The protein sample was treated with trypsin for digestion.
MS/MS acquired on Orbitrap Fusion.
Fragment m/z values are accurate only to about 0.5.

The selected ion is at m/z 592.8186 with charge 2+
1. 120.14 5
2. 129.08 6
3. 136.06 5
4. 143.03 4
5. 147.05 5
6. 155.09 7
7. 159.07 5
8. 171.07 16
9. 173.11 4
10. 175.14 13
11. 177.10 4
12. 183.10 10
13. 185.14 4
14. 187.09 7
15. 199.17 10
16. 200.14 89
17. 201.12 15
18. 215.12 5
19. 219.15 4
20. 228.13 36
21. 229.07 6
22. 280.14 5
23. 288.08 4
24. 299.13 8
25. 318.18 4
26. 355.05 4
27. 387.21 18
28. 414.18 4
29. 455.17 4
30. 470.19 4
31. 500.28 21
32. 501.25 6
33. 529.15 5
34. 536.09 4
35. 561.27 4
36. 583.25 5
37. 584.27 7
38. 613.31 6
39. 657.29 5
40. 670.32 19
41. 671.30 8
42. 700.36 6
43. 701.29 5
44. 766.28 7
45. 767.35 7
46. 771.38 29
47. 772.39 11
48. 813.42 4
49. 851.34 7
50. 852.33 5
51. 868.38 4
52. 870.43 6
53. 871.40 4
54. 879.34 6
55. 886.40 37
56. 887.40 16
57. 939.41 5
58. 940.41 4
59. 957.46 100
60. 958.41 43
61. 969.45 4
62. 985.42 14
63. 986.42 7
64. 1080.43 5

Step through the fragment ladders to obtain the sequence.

The precursor is at m/z 592.8186, its charge is 2+, and its neutral mass is 1183.623 Da.

y ions in order from the C-terminus, measured from water plus a proton (19.018):
y1 175.14: +156.12 = R
y3 387.21: +212.07 = perhaps D + P, or L/I + V (order unknown)
y4 500.28: +113.07 = L/I
y5 613.31: +113.03 = L/I
y6 670.32: +57.01 = G
y7 771.38: +101.06 = T
y8 886.40: +115.02 = D
y9 957.46: +71.06 = A
From the final y ion to the whole peptide (MH+): 227.17 = perhaps A + R, or K/Q + V, or L/I + N (order unknown)

Starting from a proton (1.007), the b series reads from the N-terminus:
b2 228.13: +227.12 = perhaps A + R, or K/Q + V, or L/I + N (order unknown)
b3 299.13: +71.00 = A
b4 414.18: +115.05 = D

Combined: [gap 227.12]ADTGLL[gap 212.07]R. These steps give only the mass of each gap. L stands for leucine or isoleucine, which have the same mass.

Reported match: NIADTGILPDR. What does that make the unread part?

Gap 227.12 -> NI (227.127)
Gap 212.07 -> PD (212.080)
Calculated mass 1183.620 Da; observed 1183.623 Da.

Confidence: secure, 99%
Annotated peaks:
ion	m/z
y9	957.46
a2	200.14
y9 iso1	958.41
y8	886.40
b2	228.13
y7	771.38
y4	500.28
y6	670.32
y3	387.21
y8 iso1	887.40
y1	175.14
y7 iso1	772.39
b3	299.13
y6 iso1	671.30
y4 iso1	501.25
y5	613.31
a7	657.29
y9-18	939.41
y8-18	868.38
b4	414.18